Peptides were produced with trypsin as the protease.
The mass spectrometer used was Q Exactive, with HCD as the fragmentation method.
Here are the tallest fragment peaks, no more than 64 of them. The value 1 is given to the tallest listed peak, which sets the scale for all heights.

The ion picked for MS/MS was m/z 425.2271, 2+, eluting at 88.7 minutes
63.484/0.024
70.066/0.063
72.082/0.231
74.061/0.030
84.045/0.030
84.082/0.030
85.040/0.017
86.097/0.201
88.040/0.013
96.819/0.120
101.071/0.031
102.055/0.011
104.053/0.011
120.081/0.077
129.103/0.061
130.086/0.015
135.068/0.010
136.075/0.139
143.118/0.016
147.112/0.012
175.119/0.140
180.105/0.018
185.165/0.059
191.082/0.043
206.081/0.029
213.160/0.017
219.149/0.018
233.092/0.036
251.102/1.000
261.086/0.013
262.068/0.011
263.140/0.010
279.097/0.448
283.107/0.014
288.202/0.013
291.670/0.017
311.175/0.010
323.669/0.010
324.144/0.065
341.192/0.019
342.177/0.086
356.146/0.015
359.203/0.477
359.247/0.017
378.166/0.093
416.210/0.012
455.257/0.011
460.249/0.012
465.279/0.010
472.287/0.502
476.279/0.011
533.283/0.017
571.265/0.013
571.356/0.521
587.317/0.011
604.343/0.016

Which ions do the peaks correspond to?
imm(P) (70.066) | imm(V) (72.082) | imm(L/I) (86.097) | a1 (88.040) | imm(Y) (136.075) | y1 (175.119) | internal VL-28 (185.165) | internal VL (213.160) | a2 (251.102) | b2-18 (261.086) | internal YV (263.140) | b2 (279.097) | y3-18 (341.192) | y3-17 (342.177) | y3 (359.203) | b3 (378.166) | y4-17 (455.257) | y4 (472.287) | y5 (571.356)

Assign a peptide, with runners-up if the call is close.
DYVLPSR (0.95)

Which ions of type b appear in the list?
b2 and b3.

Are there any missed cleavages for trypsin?
It has none.